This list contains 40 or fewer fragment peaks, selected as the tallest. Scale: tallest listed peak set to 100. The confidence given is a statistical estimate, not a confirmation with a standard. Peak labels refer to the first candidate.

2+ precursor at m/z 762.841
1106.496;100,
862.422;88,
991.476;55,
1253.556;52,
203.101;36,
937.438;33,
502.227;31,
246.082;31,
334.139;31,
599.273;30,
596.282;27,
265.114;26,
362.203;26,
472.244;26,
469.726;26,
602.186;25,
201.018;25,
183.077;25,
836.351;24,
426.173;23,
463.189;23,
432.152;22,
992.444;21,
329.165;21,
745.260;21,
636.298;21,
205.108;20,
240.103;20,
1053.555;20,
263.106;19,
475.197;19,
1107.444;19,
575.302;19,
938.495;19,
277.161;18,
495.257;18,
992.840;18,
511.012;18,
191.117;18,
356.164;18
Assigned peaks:
b2-H2O	183.077
internal AFD	334.139
y7	862.422
y8	991.476
y9	1106.496
y10	1253.556
Proposed sequence: EAAFDETEQDLTR (prob. 90%)
Modifications: none; Elemental formula: C63H97N17O27; Monoisotopic mass: 1523.6740 Da; Cleavages seen: 4 of 12; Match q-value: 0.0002; Observed mass: 1523.667 Da; Order taken from the database: E1-A3, T7-R13

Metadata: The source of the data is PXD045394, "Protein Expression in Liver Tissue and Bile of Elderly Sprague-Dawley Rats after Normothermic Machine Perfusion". Sample: Rattus norvegicus. Recorded for this sample: strain: Sprague-Dawley; material: liver tissue. The protein sample was treated with trypsin for digestion. Acquired on impact II.